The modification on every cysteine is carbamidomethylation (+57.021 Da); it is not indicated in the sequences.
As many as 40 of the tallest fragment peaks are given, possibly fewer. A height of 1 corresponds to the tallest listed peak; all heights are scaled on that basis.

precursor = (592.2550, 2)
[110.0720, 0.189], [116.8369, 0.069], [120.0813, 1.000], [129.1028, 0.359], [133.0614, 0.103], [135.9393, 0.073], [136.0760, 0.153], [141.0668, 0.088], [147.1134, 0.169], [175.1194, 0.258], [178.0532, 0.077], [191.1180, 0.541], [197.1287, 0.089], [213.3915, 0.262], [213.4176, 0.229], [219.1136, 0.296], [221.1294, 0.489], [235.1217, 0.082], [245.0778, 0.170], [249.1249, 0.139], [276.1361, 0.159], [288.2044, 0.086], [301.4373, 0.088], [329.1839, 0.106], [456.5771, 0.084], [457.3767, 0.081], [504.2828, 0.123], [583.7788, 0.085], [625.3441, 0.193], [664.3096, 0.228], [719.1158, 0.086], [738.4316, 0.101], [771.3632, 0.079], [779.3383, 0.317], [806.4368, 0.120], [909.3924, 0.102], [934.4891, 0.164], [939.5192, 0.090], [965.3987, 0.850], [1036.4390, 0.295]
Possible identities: {"FAGEDCSELR": "almost certain"}
Mods: only the fixed ones | Chemical formula: C48H74N14O19S | Error: -1.8 ppm | Matched intensity: 52% | Bond coverage: 8 of 9 | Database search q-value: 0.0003 | Taxon: Danio rerio | Measured neutral mass: 1182.495 Da | Residues the ladder does not order: S7-E8
Assigned peaks: [(120.0813, "Imm-F"), (965.3987, "y8"), (191.1180, "a2"), (779.3383, "y6"), (219.1136, "b2"), (1036.4390, "y9"), (175.1194, "y1"), (664.3096, "y5"), (245.0778, "int. ED"), (276.1361, "b3"), (504.2828, "y4"), (288.2044, "y2")]

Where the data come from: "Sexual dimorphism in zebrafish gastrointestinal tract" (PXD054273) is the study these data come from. Organism: Danio rerio. Experimental condition: material: gastrointestinal tract. The digest was prepared with trypsin. The instrument was Q Exactive HF, and the fragmentation method was HCD.